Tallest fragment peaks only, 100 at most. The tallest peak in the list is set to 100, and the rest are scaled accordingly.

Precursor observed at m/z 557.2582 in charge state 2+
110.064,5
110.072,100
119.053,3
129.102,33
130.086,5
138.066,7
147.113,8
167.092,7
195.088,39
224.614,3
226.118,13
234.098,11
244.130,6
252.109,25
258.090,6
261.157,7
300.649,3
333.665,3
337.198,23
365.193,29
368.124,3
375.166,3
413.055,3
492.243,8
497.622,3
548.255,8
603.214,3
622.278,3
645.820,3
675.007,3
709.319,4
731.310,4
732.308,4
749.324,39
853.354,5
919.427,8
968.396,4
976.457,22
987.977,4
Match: HGGLPC[Carbamidomethyl]SGSNK
Certainty: 0.99
PTMs: carbamidomethylation on C6 | Calculated monoisotopic mass: 1112.5033 Da | Precursor mass error: -1.3 ppm | Explained intensity: 85% | Bonds covered: 7 of 10 | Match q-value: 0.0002 | Neutral mass: 1112.502 Da | Order taken from the database: P5-C6, S7-S9
Matched peaks: immonium H at 110.072; y1-H2O at 129.102; y1-NH3 at 130.086; y1 at 147.113; a2 at 167.092; b2 at 195.088; b3-H2O at 234.098; y2-NH3 at 244.130; b3 at 252.109; int. PC[Carbamidomethyl] at 258.090; y2 at 261.157; a4 at 337.198; b4 at 365.193; y7(2+) at 375.166; y5 at 492.243; prec-H2O(2+) at 548.255; b6 at 622.278; y7-H2O at 731.310; y7 at 749.324; b9 at 853.354; y9 at 919.427; y10 at 976.457

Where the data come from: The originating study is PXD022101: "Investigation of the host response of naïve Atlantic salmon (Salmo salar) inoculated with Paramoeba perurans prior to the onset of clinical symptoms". Material from Salmo salar was analysed. Sample conditions: material: blood serum. Peptides were generated by digestion with trypsin. Recorded with HCD fragmentation (instrument: Q Exactive).